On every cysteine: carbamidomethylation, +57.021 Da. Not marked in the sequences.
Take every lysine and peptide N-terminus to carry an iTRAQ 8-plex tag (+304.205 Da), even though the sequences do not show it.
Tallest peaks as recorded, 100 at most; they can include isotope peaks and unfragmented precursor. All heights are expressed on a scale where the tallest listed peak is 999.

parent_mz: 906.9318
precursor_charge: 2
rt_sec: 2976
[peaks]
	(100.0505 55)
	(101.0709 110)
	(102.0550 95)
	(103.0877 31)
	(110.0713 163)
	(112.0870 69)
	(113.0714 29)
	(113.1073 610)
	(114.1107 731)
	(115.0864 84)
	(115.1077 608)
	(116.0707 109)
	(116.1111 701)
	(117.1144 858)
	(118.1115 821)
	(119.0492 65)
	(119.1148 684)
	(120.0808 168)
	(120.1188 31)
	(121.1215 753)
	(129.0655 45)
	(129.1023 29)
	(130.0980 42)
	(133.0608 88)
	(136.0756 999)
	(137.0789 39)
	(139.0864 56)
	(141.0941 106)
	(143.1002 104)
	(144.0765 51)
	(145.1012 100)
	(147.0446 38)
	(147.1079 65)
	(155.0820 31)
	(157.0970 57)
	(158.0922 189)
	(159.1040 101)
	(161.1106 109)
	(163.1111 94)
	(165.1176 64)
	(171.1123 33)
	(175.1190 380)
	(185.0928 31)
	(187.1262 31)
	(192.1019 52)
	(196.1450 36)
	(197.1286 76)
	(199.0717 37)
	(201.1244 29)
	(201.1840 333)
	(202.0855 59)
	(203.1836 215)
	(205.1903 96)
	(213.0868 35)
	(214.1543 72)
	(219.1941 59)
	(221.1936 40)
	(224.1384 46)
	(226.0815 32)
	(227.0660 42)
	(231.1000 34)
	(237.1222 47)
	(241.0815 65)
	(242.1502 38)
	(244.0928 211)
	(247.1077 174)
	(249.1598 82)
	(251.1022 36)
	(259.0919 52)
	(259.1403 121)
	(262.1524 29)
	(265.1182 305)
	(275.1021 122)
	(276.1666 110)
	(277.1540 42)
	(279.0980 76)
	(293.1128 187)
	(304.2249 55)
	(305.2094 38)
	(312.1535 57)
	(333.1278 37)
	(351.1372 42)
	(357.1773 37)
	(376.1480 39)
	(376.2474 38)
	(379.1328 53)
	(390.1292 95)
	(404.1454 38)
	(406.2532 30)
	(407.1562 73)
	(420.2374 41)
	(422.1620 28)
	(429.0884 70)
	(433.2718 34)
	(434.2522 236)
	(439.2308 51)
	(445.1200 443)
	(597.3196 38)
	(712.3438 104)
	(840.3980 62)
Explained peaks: 101.0709 [immonium Q] | 102.0550 [immonium E] | 112.0870 [immonium R-NH3] | 113.1073 [reporter ion] | 114.1107 [reporter ion] | 115.1077 [reporter ion] | 116.1111 [reporter ion] | 117.1144 [reporter ion] | 118.1115 [reporter ion] | 119.1148 [reporter ion] | 120.1188 [reporter ion] | 121.1215 [reporter ion] | 136.0756 [immonium Y] | 137.0789 [immonium Y iso1] | 158.0922 [y1-NH3] | 175.1190 [y1] | 259.1403 [y2-NH3] | 276.1666 [y2] | 305.2094 [intact tag] | 357.1773 [int(DQL)] | 404.1454 [int(YEE-H2O)] | 407.1562 [int(YDQ)] | 422.1620 [int(YEE)] | 434.2522 [b1] | 439.2308 [y3] | 597.3196 [b2] | 712.3438 [b3] | 840.3980 [b4]
Best match: EYDQLYEEYTR (prob. 99%)
Monoisotopic mass: 1811.8521 Da
Precursor mass error: -1.7 ppm
Share of listed intensity explained: 60%
Bond coverage: 7 of 10
From protein: Phosphatidylinositol 3-kinase regulatory subunit beta (Pik3r2, Q63788)
Measured neutral mass: 1811.849 Da
Order not fixed by the main ion series: L5-E8

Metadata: The sample was obtained from Rattus rattus. Recorded for this sample: material: INS-1E insulinoma cells; strain: INS-1E. Peptides were produced with trypsin as the protease. Note that the data were acquired on LTQ Orbitrap Velos with HCD fragmentation.